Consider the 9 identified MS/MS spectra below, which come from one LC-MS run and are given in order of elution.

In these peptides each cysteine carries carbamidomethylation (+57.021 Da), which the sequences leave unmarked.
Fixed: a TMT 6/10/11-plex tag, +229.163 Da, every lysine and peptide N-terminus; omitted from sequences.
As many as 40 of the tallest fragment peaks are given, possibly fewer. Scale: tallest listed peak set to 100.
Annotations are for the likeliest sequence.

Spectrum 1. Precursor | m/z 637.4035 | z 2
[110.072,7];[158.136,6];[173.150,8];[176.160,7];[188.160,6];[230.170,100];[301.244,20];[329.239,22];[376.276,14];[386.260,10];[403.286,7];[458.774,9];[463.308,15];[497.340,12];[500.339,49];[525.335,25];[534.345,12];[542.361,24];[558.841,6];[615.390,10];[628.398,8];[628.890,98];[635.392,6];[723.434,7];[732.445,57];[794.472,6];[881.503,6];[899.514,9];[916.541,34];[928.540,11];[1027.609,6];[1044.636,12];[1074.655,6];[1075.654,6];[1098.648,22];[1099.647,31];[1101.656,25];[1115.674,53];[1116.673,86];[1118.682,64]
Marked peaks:
- 230.170: whole tag
- 301.244: a1
- 329.239: b1
- 376.276: y1
- 386.260: b2
- 463.308: y2
- 525.335: b3-NH3
- 534.345: y3
- 542.361: b3
- 628.398: precursor-H2O++
- 628.890: precursor-NH3++
- 635.392: y4
- 723.434: b5-NH3
- 732.445: y5
- 794.472: b6-NH3
- 881.503: b7-NH3
- 928.540: y7-NH3
Possible identities:
#1 VGRPTASK | secure, 99%
Bond coverage: 7 of 7
Precursor neutral mass: 1272.792 Da

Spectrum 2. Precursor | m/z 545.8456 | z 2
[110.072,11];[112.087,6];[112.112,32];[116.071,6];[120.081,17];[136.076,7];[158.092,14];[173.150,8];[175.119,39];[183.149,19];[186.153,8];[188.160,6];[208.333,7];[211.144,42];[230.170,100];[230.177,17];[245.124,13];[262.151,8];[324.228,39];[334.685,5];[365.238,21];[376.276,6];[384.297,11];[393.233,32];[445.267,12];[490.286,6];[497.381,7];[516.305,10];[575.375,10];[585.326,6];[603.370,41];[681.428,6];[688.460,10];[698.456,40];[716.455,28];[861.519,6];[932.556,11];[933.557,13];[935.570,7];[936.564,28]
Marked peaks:
- 112.087: immonium R-NH3
- 136.076: immonium Y
- 158.092: y1-NH3
- 175.119: y1
- 230.170: whole tag
- 245.124: y2-NH3
- 262.151: y2
- 324.228: int PLL
- 365.238: a1
- 393.233: b1
- 490.286: b2
- 575.375: a3
- 603.370: b3
- 681.428: y6-NH3
- 688.460: a4
- 698.456: y6
- 716.455: b4
Possible identities:
#1 YPLLISR | secure, 99%
Bond coverage: 6 of 6
Precursor neutral mass: 1089.677 Da

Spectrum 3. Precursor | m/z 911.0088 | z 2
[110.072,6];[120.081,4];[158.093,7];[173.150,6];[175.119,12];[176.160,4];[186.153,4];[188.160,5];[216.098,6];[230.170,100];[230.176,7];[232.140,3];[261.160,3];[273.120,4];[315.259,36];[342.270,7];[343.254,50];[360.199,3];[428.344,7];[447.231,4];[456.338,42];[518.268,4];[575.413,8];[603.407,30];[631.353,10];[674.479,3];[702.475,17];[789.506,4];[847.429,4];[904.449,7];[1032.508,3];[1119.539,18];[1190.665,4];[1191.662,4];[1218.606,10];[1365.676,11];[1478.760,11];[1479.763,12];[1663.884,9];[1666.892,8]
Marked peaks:
- 120.081: immonium F
- 158.093: y1-NH3
- 175.119: y1
- 216.098: int SQ
- 230.170: whole tag
- 232.140: y2
- 261.160: int LF
- 273.120: int SQG
- 315.259: a1
- 343.254: b1
- 360.199: y3
- 428.344: a2
- 447.231: y4
- 456.338: b2
- 518.268: y5
- 575.413: a3
- 603.407: b3
- 631.353: y6
- 674.479: a4
- 702.475: b4
- 789.506: b5
- 847.429: y8
- 904.449: y9
- 1032.508: y10
- 1119.539: y11
- 1190.665: b9
- 1191.662: b9 isotope
- 1218.606: y12
- 1365.676: y13
- 1478.760: y14
- 1479.763: y14 isotope
Possible identities:
#1 ILFVSQGSEIASQGR | secure, 99%
Bond coverage: 13 of 14
Precursor neutral mass: 1820.003 Da

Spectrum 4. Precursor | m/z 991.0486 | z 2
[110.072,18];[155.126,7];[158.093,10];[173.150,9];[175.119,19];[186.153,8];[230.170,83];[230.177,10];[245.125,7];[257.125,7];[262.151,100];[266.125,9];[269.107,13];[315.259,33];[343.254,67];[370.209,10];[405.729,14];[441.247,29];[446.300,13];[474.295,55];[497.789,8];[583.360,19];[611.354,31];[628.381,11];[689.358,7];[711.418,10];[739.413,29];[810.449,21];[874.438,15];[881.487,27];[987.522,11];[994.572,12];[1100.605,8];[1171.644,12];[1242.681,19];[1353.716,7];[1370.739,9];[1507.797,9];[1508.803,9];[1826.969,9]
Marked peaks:
- 110.072: immonium H
- 158.093: y1-NH3
- 175.119: y1
- 230.170: whole tag
- 245.125: y2-NH3
- 257.125: int GQA
- 262.151: y2
- 266.125: int HQ
- 269.107: int MH
- 315.259: a1
- 343.254: b1
- 370.209: int LGQA
- 441.247: int QALQ
- 446.300: a2
- 474.295: b2
- 583.360: a3
- 611.354: b3
- 689.358: y6
- 711.418: a4
- 739.413: b4
- 810.449: b5
- 874.438: y8
- 881.487: b6
- 987.522: y9
- 994.572: b7
- 1100.605: y10
- 1171.644: y11
- 1242.681: y12
- 1353.716: y13-NH3
- 1370.739: y13
- 1507.797: y14
- 1508.803: y14 isotope
Possible identities:
#1 LMHQAALLGQALQDSR | secure, 99%
Bond coverage: 11 of 15
Precursor neutral mass: 1980.083 Da

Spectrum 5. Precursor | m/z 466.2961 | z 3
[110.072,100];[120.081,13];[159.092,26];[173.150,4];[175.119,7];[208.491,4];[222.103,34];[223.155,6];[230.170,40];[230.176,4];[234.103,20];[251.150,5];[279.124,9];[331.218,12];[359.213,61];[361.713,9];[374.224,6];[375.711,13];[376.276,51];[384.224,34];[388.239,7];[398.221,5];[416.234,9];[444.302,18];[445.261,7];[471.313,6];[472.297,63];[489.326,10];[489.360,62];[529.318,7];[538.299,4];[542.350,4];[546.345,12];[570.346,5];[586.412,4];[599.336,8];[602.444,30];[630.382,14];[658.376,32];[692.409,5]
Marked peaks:
- 110.072: immonium H
- 159.092: immonium W
- 223.155: int HL-CO
- 230.170: whole tag
- 251.150: int HL
- 331.218: a1
- 359.213: b1
- 376.276: y1
- 398.221: b4++
- 444.302: a2
- 472.297: b2
- 489.360: y2
- 602.444: y3
- 630.382: a3
- 658.376: b3
Possible identities:
#1 EIWHLLK | secure, 99%
Bond coverage: 6 of 6
Precursor neutral mass: 1395.866 Da

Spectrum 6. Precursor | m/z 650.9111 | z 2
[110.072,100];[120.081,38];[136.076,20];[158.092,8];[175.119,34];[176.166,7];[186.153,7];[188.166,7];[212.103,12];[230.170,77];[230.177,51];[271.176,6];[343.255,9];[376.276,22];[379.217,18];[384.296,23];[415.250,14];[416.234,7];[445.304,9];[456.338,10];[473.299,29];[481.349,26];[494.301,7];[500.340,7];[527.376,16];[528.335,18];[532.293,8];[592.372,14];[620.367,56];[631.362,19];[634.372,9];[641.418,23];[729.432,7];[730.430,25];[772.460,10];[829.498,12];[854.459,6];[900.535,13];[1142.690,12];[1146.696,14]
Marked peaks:
- 158.092: y1-NH3
- 175.119: y1
- 230.170: whole tag
- 271.176: y2-NH3
- 532.293: b3
- 631.362: b4
- 730.430: b5
- 829.498: b6
- 900.535: b7
Possible identities:
#1 NTSVVVALLR | secure, 99%
Bond coverage: 6 of 9
Precursor neutral mass: 1299.808 Da
Further peaks fit a co-eluting peptide: GQILMPNIGYGSNK/3 at m/z 650.70, with y1 376.276, b2 415.250, b3 528.335, y4 634.372, b4 641.418, b5 772.460, y6 854.459

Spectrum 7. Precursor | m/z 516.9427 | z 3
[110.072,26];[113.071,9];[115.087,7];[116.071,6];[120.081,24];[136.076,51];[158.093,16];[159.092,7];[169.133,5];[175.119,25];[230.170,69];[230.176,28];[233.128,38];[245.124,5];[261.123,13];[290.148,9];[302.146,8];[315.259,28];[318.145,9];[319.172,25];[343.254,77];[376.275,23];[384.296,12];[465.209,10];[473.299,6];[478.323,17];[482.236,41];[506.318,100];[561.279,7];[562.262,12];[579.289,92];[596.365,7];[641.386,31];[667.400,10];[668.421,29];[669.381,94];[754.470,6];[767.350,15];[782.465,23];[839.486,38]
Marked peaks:
- 136.076: immonium Y
- 158.093: y1-NH3
- 175.119: y1
- 230.170: whole tag
- 233.128: int PY-CO
- 245.124: y2-NH3
- 261.123: int PY
- 290.148: y5++
- 302.146: y3-NH3
- 315.259: a1
- 318.145: int PYG
- 319.172: y3
- 343.254: b1
- 465.209: y4-NH3
- 478.323: a2
- 482.236: y4
- 506.318: b2
- 561.279: y5-H2O
- 562.262: y5-NH3
- 579.289: y5
- 641.386: a3
- 669.381: b3
- 754.470: a4
- 767.350: y7
- 782.465: b4
- 839.486: b5
Possible identities:
#1 LYYLGMPYGSR | secure, 99%
Bond coverage: 9 of 10
Precursor neutral mass: 1547.806 Da

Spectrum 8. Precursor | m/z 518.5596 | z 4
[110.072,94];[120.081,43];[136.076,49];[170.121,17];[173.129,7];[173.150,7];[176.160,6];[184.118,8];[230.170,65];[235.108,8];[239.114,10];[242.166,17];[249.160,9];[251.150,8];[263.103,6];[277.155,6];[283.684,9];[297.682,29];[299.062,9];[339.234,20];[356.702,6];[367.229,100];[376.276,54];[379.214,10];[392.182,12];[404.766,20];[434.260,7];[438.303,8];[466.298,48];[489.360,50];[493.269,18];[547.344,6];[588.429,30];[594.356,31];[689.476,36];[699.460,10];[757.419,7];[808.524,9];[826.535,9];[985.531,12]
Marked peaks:
- 110.072: immonium H
- 120.081: immonium F
- 136.076: immonium Y
- 184.118: b1++
- 230.170: whole tag
- 235.108: int DF-CO
- 239.114: int HT
- 249.160: int YL-CO
- 251.150: int LH
- 263.103: int DF
- 277.155: int YL
- 297.682: b3++
- 339.234: a1
- 367.229: b1
- 376.276: y1
- 379.214: b4++
- 392.182: int YLD
- 404.766: y5-H2O++
- 438.303: a2
- 466.298: b2
- 489.360: y2
- 493.269: b6++
- 588.429: y3
- 594.356: b3
- 689.476: y4
- 757.419: b4
- 808.524: y5-H2O
- 826.535: y5
- 985.531: b6
Possible identities:
#1 HVQYLDFLHTVIK | secure, 99%
Bond coverage: 10 of 12
Precursor neutral mass: 2070.209 Da

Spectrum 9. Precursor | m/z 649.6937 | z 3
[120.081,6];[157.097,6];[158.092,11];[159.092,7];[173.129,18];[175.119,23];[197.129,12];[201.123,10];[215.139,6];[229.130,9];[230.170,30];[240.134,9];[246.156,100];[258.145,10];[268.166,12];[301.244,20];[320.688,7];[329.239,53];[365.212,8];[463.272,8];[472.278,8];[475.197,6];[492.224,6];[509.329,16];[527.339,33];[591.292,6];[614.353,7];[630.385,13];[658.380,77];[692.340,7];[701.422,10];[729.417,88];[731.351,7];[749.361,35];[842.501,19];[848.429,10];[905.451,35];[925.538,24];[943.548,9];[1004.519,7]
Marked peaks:
- 157.097: int VG
- 158.092: y1-NH3
- 173.129: int TV-CO
- 175.119: y1
- 197.129: int LT-H2O
- 201.123: int TV
- 215.139: int LT
- 229.130: y2-NH3
- 230.170: whole tag
- 240.134: int TVG-H2O
- 246.156: y2
- 258.145: int TVG
- 301.244: a1
- 329.239: b1
- 475.197: y4-NH3
- 492.224: y4
- 509.329: b3-H2O
- 527.339: b3
- 591.292: y5
- 630.385: a4
- 658.380: b4
- 692.340: y6
- 701.422: a5
- 729.417: b5
- 731.351: y7-H2O
- 749.361: y7
- 842.501: b6
- 848.429: y8
- 905.451: y9
- 925.538: b7-H2O
- 943.548: b7
- 1004.519: y10
Possible identities:
#1 VPTMALTVGVGTVMDAR | secure, 99%
Bond coverage: 14 of 16
Precursor neutral mass: 1946.059 Da

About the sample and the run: Species: Homo sapiens. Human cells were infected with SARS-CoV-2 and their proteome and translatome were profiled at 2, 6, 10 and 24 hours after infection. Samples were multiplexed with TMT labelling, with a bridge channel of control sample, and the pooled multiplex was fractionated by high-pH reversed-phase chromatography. Experimental condition: run type: fraction series; material: cells; fraction: 7. Digestion was done with trypsin. Peptides were fragmented with HCD and the spectra were recorded on Q Exactive HF.